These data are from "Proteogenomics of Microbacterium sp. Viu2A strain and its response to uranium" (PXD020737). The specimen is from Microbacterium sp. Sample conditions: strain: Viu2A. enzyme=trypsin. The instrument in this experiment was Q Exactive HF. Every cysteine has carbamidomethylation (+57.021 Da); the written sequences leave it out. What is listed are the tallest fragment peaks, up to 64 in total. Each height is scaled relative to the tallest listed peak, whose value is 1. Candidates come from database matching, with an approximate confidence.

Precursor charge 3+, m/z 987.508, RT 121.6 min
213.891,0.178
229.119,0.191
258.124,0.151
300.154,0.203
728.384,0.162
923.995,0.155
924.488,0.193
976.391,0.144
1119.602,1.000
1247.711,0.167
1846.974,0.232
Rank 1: DIAWEGLESIPGVSCVKPQGALYAFPR [0.60]
Observed mass: 2959.502 Da
Fragment ions:
229.119  b_2
258.124  int. AW
300.154  b_3
923.995  y_17^2
924.488  y_17^2 isotope
1119.602  y_10
1247.711  y_11
1846.974  y_17